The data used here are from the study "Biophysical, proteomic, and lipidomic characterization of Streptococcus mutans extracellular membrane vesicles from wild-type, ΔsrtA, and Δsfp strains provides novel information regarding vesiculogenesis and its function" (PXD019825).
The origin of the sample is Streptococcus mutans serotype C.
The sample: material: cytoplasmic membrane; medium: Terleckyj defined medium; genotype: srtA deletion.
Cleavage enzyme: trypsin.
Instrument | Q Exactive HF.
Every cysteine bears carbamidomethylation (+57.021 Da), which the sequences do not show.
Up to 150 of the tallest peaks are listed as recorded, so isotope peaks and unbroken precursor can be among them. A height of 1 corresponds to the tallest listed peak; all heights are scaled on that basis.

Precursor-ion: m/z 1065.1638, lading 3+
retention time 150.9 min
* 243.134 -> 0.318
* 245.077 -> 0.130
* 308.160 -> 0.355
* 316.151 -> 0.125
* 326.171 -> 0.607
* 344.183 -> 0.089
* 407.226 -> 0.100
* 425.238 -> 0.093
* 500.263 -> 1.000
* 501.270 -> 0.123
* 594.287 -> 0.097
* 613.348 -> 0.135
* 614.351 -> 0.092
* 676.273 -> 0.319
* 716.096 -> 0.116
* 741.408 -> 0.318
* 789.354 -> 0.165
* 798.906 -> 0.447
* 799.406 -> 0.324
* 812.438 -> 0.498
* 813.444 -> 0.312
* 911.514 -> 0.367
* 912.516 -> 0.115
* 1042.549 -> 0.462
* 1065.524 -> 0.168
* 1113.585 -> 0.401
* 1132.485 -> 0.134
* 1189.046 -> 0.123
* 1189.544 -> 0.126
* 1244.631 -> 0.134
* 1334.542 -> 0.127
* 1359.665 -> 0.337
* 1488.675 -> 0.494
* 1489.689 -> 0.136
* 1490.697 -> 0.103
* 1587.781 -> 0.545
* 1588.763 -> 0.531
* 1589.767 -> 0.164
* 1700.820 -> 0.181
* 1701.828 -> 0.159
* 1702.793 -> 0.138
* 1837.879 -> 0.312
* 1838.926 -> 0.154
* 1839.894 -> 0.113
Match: EITVDEMPDYYHIVEDMAMVAQIPMPR - very high
Mods: none
Share of listed intensity explained: 72%
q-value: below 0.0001
Source protein: Protease HtpX homolog (htpX, Q93D93)
Neutral mass: 3192.470 Da
Stretches of unproven order: E1-I2, V4-Y11, P24-R27
Ions assigned:
mz,ion
500.26,y4
613.35,y5
741.41,y6
812.44,y7
911.51,y8
1042.55,y9
1113.59,y10
1244.63,y11
1359.67,y12
1488.68,y13
1587.78,y14
1700.82,y15
1837.88,y16
243.13,b2
344.18,b3
326.17,b3-H2O
425.24,b4-H2O
245.08,int DE
316.15,int TVD
676.27,int PDYYH
789.35,int PDYYHI
501.27,y4 iso1
614.35,y5 iso1
813.44,y7 iso1
912.52,y8 iso1
1489.69,y13 iso1
1490.70,y13 iso2
1701.83,y15 iso1